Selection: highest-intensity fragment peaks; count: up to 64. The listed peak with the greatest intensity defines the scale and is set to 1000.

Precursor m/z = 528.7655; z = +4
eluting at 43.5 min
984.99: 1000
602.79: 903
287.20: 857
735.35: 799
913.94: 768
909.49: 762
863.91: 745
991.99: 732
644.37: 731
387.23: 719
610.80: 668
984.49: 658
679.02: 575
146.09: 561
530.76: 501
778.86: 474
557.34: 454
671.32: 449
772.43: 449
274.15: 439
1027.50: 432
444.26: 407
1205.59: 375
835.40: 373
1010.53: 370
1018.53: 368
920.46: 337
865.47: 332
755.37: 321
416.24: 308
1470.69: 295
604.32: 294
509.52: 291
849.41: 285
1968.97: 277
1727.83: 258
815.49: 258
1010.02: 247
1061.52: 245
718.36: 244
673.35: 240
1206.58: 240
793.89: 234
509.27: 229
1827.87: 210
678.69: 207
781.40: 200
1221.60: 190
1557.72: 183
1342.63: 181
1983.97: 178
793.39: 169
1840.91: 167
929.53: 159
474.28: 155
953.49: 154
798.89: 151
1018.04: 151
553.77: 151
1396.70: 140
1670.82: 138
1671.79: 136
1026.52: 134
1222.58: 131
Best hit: QQIGLSQHSGNVENSTERK, 99%
Formula: C85H142N30O33; Error: -1.3 ppm; Intensity explained: 69%; Cleavages seen: 15 of 18; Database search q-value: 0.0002; From protein: Roundabout homolog 2 (Robo2, Q7TPD3); Taxon: Mus musculus; Neutral mass: 2111.033 Da; Residues whose order the peaks leave open: S9-G10, N11-E13
Matched peaks: [(1983.97, "y18"), (287.20, "z2"), (416.24, "z3"), (604.32, "z5"), (718.36, "z6"), (530.76, "z9(2+)"), (602.79, "z11(2+)"), (671.32, "z12(2+)"), (735.35, "z13(2+)"), (778.86, "z14(2+)"), (835.40, "z15(2+)"), (863.91, "z16(2+)"), (920.46, "z17(2+)"), (984.49, "z18(2+)"), (146.09, "c1"), (274.15, "c2"), (387.23, "c3"), (444.26, "c4"), (557.34, "c5"), (644.37, "c6"), (772.43, "c7"), (909.49, "c8"), (755.37, "c14(2+)"), (798.89, "c15(2+)"), (849.41, "c16(2+)"), (913.94, "c17(2+)"), (991.99, "c18(2+)"), (1061.52, "z9+H"), (1342.63, "z12+H"), (1470.69, "z13+H"), (1557.72, "z14+H"), (1727.83, "z16+H"), (1840.91, "z17+H"), (1968.97, "z18+H"), (984.99, "z18(2+)+i")]

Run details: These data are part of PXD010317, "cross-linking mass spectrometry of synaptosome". Sample origin: Mus musculus. Cross-linking mass spectrometry with the MS-cleavable cross-linker DSSO was used to map protein-protein interactions and complex architecture in synaptosome and microsome fractions from mouse hippocampus and cerebellum. Each preparation was fractionated by strong cation exchange and the later, higher-charged fractions were analysed by LC-MS. Sample details: run type: fraction series; strain: C57BL/6; material: hippocampus; extract: synaptosome fraction; treatment: DSSO cross-linking; fraction: SCX fraction 18. Protease used: trypsin. The instrument in this experiment was LTQ Orbitrap Elite; ions were fragmented by ETD.